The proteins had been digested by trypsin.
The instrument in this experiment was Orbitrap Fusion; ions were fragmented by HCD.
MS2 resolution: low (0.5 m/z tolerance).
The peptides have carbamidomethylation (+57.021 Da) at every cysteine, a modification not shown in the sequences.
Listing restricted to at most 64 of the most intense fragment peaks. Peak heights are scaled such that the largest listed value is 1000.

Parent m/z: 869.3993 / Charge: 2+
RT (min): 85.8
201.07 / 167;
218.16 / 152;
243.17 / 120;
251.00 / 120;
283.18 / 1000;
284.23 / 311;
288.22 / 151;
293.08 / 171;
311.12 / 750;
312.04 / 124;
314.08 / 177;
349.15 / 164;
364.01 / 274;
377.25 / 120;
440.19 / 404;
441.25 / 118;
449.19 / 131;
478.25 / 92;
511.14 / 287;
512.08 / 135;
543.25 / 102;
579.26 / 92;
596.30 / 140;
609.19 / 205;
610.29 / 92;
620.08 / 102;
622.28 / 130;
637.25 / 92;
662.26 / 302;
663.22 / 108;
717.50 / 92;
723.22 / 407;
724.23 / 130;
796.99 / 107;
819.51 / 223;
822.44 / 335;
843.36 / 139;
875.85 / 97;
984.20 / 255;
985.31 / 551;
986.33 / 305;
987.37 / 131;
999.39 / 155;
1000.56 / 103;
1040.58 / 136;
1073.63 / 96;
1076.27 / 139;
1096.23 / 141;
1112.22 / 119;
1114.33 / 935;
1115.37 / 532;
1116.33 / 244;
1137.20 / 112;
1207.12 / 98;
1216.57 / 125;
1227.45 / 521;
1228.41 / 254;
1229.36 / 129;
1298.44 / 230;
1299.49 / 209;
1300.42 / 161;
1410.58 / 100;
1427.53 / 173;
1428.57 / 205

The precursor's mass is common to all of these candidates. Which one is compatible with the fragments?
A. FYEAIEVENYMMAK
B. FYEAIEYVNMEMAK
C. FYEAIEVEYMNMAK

B

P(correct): 0.99
Assigned peaks: a2 = 283.18, y9 = 1114.33, b2 = 311.12, y8 = 985.31, y9 13C = 1115.37, y10 = 1227.45, y6 = 723.22, b3 = 440.19, y7 = 822.44, y8 13C = 986.33, b4 = 511.14, y10 13C = 1228.41, y11 = 1298.44, y11 13C = 1299.49, y5 = 609.19, y12 = 1427.53, b2-H2O = 293.08, y2-NH3 = 201.07, y3 = 349.15, y2 = 218.16, a5 = 596.30, y6 13C = 724.23, b3 13C = 441.25, y12-NH3 = 1410.58, y4 = 478.25, y5 13C = 610.29